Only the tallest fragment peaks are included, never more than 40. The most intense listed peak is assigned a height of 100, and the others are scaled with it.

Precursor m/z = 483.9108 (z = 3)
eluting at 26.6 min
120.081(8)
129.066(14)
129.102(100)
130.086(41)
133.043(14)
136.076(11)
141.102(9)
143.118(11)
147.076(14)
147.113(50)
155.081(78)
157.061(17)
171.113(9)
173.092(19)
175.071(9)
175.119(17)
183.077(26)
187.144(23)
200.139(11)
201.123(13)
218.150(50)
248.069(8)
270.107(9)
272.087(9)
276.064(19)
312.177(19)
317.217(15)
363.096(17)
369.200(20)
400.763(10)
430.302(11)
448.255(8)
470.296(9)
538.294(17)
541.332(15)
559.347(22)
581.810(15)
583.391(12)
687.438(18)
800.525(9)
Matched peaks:
  129.10 y1-H2O
  130.09 y1-NH3
  133.04 immonium C(cam)
  143.12 int. VA-CO
  147.08 int. SS-CO
  147.11 y1
  157.06 int. SS-H2O
  171.11 int. VA
  173.09 a2
  175.07 int. SS
  183.08 b2-H2O
  200.14 y2-H2O
  201.12 y2-NH3
  218.15 y2
  248.07 int. SC(+57.02)
  270.11 b3-H2O
  276.06 int. C(+57.02)D
  317.22 y3
  363.10 int. SC(+57.02)D
  400.76 y7++
  430.30 y4
  470.30 int. KELV
  538.29 y9++
  541.33 y5-H2O
  559.35 y5
  581.81 y10++
  687.44 y6
  800.53 y7
Best match: EASSC(+57.02)DLKELVAK
ID confidence: 99%
Could also be: none
Modified residues: carbamidomethylation on C5
Elemental formula: C60H104N16O23S
Calculated monoisotopic mass: 1448.7181 Da
Intensity explained: 72%
Backbone bonds with an ion: 9 of 12
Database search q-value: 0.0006
Neutral mass: 1448.711 Da
Order taken from the database: E1-S3, C5-D6

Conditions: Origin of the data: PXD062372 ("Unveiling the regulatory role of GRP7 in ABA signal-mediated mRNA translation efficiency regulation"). The origin of the sample is Arabidopsis thaliana. Conditions of this sample: material: seedlings, 3 days old; strain: Col-0; genotype: pACTIN2::FLAG-eL18y transgenic; extract: anti-FLAG immunoprecipitate; method: in-gel digest, nanoLC-MS/MS Q Exactive. The digesting enzyme was trypsin. Note that fragmentation was by HCD.